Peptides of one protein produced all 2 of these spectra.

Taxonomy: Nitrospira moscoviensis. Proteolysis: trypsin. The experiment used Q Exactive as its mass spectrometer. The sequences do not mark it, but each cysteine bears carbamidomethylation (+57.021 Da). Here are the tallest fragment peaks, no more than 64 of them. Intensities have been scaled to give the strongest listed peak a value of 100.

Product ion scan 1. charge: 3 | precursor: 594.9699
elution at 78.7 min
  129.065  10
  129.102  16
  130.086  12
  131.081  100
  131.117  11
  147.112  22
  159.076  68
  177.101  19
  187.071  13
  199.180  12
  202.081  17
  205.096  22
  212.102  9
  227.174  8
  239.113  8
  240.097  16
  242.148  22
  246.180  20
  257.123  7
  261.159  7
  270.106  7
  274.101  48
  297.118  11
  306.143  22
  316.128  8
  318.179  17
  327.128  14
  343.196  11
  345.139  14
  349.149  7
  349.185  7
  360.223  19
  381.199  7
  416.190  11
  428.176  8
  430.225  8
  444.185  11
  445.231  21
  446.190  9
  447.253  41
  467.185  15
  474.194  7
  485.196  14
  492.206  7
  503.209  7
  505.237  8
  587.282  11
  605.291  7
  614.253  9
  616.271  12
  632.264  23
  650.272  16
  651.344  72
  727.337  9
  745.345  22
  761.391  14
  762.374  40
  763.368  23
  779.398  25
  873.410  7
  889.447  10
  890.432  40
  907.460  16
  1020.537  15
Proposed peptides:
1. SADATGFLLQQGFSNVK (0.99)
Ion assignments:
ion	m/z
a2	131.08
y6	651.34
b2	159.08
b3	274.10
y4	447.25
y7-NH3	762.37
y8-NH3	890.43
y7	779.40
b7-H2O	632.26
b8	763.37
y1	147.11
internal TGF	306.14
b8-H2O	745.35
internal LQ	242.15
internal GF	205.10
y8-H2O++	445.23
y2	246.18
internal GF-CO	177.10
y3	360.22
internal GFL	318.18
internal SN	202.08
y1-H2O	129.10
y8	907.46
b7	650.27
y9	1020.54
b6-H2O	485.20
y7-H2O	761.39
b4	345.14
b4-H2O	327.13
internal AD	187.07
y1-NH3	130.09
internal LL-CO	199.18
y3-NH3	343.20
y8-H2O	889.45
b5	446.19
internal LL	227.17
b5-H2O	428.18
y4-NH3	430.23
y7-H2O++	381.20
internal FL	261.16
internal QQ	257.12
b6	503.21
internal FSN	349.15

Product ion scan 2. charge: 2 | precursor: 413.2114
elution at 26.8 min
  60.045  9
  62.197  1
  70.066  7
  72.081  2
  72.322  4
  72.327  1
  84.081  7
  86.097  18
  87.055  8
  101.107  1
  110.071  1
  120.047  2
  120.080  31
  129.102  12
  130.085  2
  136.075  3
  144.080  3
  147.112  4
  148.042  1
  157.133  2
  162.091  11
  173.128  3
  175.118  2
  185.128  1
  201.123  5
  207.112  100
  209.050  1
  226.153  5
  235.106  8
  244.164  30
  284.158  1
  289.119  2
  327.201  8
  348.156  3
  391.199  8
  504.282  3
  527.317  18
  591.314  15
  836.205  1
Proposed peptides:
1. SFSIM[+15.9949]PK (0.99)
Ion assignments:
ion	m/z
a2	207.11
imm. F	120.08
y2	244.16
y5-CH4SO	527.32
imm. L/I	86.10
y5	591.31
y1-H2O	129.10
a1	60.05
y3	391.20
y3-CH4SO	327.20
b2	235.11
imm. P	70.07
imm. K-NH3	84.08
internal SI	201.12
y2-H2O	226.15
y1	147.11
internal SIM[+15.9949]	348.16
y4	504.28
internal SI-CO	173.13
y1-NH3	130.09
imm. K	101.11

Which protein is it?
Putative Thiosulfate sulfurtransferase GlpE (NITMOv2_4164, A0A0K2GI61).

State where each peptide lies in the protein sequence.
SFSIMPK (2-8), SADATGFLLQQGFSNVK (70-86).

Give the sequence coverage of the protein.
The peptides include 24 of the 106 residues of the protein (23%).